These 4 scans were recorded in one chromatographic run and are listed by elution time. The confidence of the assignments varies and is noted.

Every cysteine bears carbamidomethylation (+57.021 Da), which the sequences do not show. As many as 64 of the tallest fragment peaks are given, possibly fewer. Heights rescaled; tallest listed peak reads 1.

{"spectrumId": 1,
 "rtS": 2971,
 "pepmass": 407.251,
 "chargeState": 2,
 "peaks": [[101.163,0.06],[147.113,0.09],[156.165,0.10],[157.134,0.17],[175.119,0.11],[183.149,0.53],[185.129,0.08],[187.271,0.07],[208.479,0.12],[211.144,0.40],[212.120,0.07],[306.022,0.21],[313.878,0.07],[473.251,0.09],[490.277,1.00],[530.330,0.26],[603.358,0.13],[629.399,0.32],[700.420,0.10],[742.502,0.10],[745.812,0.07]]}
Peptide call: LPLPAFR, more likely than not, 80%; or none of these, less likely, 20%
Peak labels:
* 175.12 = y1
* 183.15 = a2
* 211.14 = b2
* 473.25 = y4-NH3
* 490.28 = y4
* 603.36 = y5
* 700.42 = y6

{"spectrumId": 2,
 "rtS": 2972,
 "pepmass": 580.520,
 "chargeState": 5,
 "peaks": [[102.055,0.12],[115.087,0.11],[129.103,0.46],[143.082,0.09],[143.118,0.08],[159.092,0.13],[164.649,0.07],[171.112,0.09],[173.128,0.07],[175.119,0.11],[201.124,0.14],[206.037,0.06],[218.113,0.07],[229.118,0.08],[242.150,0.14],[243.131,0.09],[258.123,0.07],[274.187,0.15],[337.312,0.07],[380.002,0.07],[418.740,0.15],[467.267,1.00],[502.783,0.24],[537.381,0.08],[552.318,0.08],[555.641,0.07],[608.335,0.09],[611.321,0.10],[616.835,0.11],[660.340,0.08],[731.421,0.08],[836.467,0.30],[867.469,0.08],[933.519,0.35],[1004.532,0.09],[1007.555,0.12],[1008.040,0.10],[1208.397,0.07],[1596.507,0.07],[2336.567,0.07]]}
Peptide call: not identified

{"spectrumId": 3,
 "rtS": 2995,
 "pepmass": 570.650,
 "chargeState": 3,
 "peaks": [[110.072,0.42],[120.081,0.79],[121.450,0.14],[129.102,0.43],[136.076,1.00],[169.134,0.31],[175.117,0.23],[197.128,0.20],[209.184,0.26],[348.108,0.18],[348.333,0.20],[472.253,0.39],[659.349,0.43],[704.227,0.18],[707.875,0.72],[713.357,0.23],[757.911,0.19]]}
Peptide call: VPVPPNVAFELDRTR, highly likely, 90%
Intensity explained: 49%
Peak labels:
* 120.08 = Imm-F
* 169.13 = a2
* 175.12 = y1
* 197.13 = b2
* 472.25 = y12 3+
* 659.35 = y11 2+
* 707.88 = y12 2+

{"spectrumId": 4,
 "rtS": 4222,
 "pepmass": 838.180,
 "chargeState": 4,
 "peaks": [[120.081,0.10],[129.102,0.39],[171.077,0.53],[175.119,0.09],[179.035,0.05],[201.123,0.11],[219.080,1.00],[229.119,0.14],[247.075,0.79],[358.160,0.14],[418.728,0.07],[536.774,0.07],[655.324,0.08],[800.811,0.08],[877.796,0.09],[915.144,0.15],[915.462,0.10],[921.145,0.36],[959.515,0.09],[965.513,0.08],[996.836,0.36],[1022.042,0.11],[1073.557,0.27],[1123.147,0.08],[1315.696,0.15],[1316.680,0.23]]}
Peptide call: no reliable match

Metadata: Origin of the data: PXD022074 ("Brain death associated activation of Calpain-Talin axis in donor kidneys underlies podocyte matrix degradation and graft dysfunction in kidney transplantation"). Material from Homo sapiens was analysed. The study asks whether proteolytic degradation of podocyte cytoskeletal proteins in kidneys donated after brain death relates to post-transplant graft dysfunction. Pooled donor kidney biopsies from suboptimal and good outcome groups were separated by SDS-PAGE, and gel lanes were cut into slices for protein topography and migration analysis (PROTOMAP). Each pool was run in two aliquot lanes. Sample conditions: run type: fraction series; material: kidney cortex biopsy, pooled; fraction: gel slice 07. Proteolysis: trypsin. Instrument of acquisition: Q Exactive HF.